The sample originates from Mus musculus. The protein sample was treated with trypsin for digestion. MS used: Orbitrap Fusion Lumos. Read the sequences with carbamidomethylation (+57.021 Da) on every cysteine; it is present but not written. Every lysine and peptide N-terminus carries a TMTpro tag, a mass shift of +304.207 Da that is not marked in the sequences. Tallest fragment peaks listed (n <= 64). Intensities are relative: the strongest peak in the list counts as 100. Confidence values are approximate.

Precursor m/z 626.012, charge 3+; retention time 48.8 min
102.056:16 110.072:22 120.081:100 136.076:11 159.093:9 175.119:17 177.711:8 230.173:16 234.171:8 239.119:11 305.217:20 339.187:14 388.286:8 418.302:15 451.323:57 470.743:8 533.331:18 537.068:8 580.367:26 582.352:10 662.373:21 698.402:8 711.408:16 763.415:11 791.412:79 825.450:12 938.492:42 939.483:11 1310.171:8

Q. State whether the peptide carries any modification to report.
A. No modifications to list.

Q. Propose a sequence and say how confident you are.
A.
- LDEEFLNMEK, 0.90

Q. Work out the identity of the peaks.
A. 451.323 is y1, 580.367 is y2, 711.408 is y3, 825.450 is y4, 418.302 is b1, 533.331 is b2, 662.373 is b3, 791.412 is b4, 938.492 is b5, 102.056 is imm(E), 120.081 is imm(F), 305.217 is tag ion

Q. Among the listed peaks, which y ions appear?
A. y1, y2, y3 and y4.